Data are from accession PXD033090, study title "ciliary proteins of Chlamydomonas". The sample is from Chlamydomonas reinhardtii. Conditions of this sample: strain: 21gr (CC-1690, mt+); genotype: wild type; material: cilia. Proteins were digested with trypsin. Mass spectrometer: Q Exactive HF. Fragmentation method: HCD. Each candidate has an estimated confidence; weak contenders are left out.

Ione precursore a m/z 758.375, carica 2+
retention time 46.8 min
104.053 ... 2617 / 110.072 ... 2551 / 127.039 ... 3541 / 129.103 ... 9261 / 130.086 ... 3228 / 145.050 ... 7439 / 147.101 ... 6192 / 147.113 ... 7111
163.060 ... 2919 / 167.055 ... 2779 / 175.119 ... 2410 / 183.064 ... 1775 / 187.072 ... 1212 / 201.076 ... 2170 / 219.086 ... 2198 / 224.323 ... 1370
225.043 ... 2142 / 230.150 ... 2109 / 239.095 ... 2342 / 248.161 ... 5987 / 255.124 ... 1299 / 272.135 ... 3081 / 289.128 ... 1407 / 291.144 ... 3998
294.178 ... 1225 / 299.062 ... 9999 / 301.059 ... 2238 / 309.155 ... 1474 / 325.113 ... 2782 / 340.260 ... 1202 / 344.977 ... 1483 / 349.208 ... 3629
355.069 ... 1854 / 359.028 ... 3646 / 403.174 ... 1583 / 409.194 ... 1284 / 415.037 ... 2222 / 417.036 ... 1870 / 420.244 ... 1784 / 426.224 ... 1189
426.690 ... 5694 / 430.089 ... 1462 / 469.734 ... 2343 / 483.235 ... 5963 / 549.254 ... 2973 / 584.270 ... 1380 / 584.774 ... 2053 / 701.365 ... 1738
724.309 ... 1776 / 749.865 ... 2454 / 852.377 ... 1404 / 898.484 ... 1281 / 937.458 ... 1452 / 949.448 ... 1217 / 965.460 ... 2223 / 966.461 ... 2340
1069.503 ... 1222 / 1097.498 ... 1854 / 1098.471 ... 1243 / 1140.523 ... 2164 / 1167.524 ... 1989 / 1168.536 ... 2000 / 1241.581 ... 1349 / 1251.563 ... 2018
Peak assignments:
147.113  y1
248.161  y2
349.208  y3
420.244  y4
272.135  b2
409.194  b3
724.309  b5
852.377  b6
426.690  b6^2+
965.460  b7
483.235  b7^2+
1167.524  b9
584.270  b9^2+
129.103  y1-H2O
130.086  y1-NH3
230.150  y2-H2O
1251.563  b10-NH3
749.865  prec-NH3^2+
104.053  imm(M)
110.072  imm(H)
966.461  b7 13C
1168.536  b9 13C
Suggested sequence: DRHWEQLMATTK
Reliability: almost certain
Theoretical neutral mass: 1514.7300 Da
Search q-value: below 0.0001